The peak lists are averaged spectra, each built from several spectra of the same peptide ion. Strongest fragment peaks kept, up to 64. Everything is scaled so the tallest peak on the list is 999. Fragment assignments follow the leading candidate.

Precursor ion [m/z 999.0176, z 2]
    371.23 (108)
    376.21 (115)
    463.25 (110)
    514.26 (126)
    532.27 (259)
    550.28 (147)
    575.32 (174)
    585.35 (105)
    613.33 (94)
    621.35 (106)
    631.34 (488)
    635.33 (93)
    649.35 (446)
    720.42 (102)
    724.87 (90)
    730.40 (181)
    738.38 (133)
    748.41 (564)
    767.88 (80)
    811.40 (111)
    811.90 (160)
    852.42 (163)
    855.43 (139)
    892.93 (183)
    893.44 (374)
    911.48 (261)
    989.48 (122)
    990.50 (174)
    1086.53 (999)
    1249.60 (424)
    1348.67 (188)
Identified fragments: {"371.23": "y3 +VPR", "575.32": "y5 +GF", "738.38": "y6 +Y", "852.42": "y7 +N", "989.48": "y8 +H", "1086.53": "y9 +P", "1249.60": "y10 +Y", "1348.67": "y11 +V", "767.88": "y13 2+ +SV", "811.40": "y14 2+ +S", "892.93": "y15 2+ +Y", "376.21": "b3 +VLY", "463.25": "b4 +S", "550.28": "b5 +S", "649.35": "b6 +V", "748.41": "b7 +V", "911.48": "b8 +Y", "532.27": "b5-H2O", "631.34": "b6-H2O", "730.40": "b7-H2O", "621.35": "a6", "720.42": "a7", "990.50": "precursor-NH3 2+", "811.90": "y14 2+ 13C", "893.44": "y15 2+ 13C"}
Potential peptides: {"VLYSSVVYPHNYGFVPR": "confident"}
Modifications: none | Protein: Soluble inorganic pyrophosphatase (IPP, O48556) | Taxon: Zea mays | Residues whose order the peaks leave open: V1-L2, G13-F14, V15-R17

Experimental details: Source species: Zea mays. Fragmentation used: CID.